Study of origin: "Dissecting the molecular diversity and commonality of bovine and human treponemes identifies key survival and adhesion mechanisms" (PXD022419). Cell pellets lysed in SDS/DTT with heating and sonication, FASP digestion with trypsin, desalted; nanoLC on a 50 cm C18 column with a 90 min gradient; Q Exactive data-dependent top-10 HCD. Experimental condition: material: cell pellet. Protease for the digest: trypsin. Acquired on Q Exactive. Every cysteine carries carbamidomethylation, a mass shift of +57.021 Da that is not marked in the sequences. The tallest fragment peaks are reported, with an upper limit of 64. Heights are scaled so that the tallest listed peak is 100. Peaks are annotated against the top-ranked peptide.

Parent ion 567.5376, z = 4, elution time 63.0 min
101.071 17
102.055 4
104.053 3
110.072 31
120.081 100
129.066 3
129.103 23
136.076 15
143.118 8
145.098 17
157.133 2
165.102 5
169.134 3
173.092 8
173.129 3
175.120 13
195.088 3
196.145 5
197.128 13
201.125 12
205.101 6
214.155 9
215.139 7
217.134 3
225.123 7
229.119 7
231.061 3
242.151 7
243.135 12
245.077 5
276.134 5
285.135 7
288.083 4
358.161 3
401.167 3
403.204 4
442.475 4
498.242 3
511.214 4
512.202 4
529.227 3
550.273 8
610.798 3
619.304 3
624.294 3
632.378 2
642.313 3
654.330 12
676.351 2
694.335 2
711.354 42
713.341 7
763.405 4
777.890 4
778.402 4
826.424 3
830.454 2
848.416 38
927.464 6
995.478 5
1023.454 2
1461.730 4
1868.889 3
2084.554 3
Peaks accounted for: y1 +R (175.120), y6 (654.330), y7 +G (711.354), y8 +H (848.416), y9 +F (995.478), y9^2+ (498.242), y11^2+ +EL (619.304), b2 +QL (242.151), b5 +DDG (529.227), b6 +L (642.313), b17 (1868.889), y7-NH3 (694.335), y11-NH3^2+ (610.798), y13-NH3 (1461.730), b2-NH3 (225.123), b5-H2O (511.214), b5-NH3 (512.202), b6-H2O (624.294), a1 (101.071), a2 (214.155), internal HG (195.088), internal LD-CO (201.125), internal LE-CO (215.139), internal LD (229.119), internal DD (231.061), internal LE (243.135), internal FQ (276.134), internal FH (285.135), internal DDG (288.083), internal LDDG (401.167), imm E (102.055), imm H (110.072), imm F (120.081)
Peptide call: QLDDGLFQLELFHGPTGSHR
Certainty: 0.99
PTMs: none
Formula: C101H151N29O31
Precursor mass error: +3.6 ppm
Intensity explained: 68%
Residues whose order the peaks leave open: Q1-L2, D3-G5, F7-L9, E10-L11, P15-G17, S18-H19
Probably mixed in: TALDEIKTLYFGNRG (3+, m/z 566.64): b2 (173.092), y4 (403.204), y5 (550.273), y6 (713.341), y7 (826.424), y8 (927.464)